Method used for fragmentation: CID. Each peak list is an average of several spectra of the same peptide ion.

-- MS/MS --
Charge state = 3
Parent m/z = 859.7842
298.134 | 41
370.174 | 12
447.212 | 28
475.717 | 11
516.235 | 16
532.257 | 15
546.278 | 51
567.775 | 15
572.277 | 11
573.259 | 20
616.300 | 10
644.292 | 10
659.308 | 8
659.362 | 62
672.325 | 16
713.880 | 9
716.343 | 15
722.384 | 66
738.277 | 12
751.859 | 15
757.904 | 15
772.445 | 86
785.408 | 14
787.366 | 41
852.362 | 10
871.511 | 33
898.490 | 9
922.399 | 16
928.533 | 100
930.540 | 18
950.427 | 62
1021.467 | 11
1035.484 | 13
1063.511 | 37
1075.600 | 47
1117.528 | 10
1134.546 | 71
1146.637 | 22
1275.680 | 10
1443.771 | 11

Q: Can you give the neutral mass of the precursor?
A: Mass (neutral) 2576.331 Da, computed as (m/z − 1.00728) × 3.

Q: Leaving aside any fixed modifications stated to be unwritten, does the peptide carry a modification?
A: Yes. Mods: carbamidomethylation on C4.

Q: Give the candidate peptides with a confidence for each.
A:
#1 LVAC[Carbamidomethyl]QSQYLAPAEAFGVLLVNDAK: 0.99

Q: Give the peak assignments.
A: 298.134 int PAE, 447.212 y4, 516.235 int PAEAF, 546.278 y5, 572.277 b5, 573.259 int PAEAFG, 659.308 b6, 659.362 y6, 722.384 y14++, 757.904 y15++, 772.445 y7, 787.366 b7, 871.511 y8, 928.533 y9, 950.427 b8, 1063.511 b9, 1075.600 y10, 1117.528 b10-NH3, 1134.546 b10, 1146.637 y11, 1275.680 y12, 1443.771 y14